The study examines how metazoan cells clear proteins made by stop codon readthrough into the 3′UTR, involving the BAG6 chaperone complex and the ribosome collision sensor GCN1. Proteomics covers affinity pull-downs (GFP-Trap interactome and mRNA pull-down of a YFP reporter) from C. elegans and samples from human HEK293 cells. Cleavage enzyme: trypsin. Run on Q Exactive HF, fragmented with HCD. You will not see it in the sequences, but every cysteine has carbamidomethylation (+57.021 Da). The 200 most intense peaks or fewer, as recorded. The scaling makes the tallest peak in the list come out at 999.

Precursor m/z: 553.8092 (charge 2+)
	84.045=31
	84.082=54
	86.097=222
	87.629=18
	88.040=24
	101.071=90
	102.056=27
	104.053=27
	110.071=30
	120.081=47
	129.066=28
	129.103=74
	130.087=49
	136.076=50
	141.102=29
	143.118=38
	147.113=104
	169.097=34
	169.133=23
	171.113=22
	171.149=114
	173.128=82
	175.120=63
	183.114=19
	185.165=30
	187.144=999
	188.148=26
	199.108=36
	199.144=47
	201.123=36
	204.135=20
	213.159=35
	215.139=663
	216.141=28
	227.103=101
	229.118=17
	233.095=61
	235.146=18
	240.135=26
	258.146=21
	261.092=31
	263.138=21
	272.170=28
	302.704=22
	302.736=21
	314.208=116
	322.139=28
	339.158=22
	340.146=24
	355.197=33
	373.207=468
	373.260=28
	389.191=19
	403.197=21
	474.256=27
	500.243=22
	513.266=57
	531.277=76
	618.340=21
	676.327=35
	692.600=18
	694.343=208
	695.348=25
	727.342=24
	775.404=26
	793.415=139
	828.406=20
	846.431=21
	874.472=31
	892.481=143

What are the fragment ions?
y1 +K at 147.113, y3 +PE at 373.207, y4 +T at 474.256, y5 +G at 531.277, y6 +Y at 694.343, y7 +V at 793.415, y8 +V at 892.481, b2 +TL at 215.139, b3 +V at 314.208, y1-H2O at 129.103, y1-NH3 at 130.087, y2-H2O at 258.146, y3-H2O at 355.197, y5-H2O at 513.266, y6-H2O at 676.327, y6-NH3++ at 339.158, y7-H2O at 775.404, y8-H2O at 874.472, a2 at 187.144, int TP-CO at 171.113, int VV-CO at 171.149, int LV-CO at 185.165, int TP at 199.108, int VV at 199.144, int LV at 213.159, int PE at 227.103, int VY-CO at 235.146, int VY at 263.138, int YGT at 322.139, E-H2O immonium at 84.045, K-NH3 immonium at 84.082, L/I immonium at 86.097, E immonium at 102.056, Y immonium at 136.076, a2 13C at 188.148, b2 13C at 216.141, y6 13C at 695.348

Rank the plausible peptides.
TLVVYGTPEK
Chance of being right: 0.99

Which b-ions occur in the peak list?
b2 and b3.